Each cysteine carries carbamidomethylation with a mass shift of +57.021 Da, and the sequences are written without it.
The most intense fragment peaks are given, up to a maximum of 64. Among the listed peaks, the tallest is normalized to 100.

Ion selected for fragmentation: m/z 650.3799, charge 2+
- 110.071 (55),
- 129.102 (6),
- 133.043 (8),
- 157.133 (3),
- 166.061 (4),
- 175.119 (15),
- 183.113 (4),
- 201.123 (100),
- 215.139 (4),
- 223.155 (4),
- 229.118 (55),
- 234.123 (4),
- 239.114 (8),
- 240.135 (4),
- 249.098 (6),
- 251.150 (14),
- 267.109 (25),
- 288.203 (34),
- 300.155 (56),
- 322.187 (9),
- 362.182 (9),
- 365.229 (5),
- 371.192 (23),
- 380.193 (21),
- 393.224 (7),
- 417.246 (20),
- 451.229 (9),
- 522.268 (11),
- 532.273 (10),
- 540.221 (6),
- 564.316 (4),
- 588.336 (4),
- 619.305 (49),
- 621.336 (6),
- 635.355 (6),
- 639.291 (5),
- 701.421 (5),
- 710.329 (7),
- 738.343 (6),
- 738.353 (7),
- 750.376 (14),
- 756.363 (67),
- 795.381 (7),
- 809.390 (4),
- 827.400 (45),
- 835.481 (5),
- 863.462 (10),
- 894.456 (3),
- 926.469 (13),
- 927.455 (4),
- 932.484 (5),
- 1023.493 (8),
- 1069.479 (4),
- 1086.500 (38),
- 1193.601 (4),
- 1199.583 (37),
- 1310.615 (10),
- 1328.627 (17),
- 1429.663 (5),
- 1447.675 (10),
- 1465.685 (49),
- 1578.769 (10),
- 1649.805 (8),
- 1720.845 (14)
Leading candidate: EKDLLLAAELGK (60%); something else (40%)
Observed mass: 1298.745 Da
What each peak is:
| m/z | ion |
|---|---|
| 129.102 | y1-H2O |
| 701.421 | y7 |
| 240.135 | b2-H2O |
| 588.336 | y6 |

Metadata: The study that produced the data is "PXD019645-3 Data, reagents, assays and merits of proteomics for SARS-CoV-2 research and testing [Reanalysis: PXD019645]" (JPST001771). The sample was digested using trypsin. These spectra were measured on Orbitrap Fusion Lumos.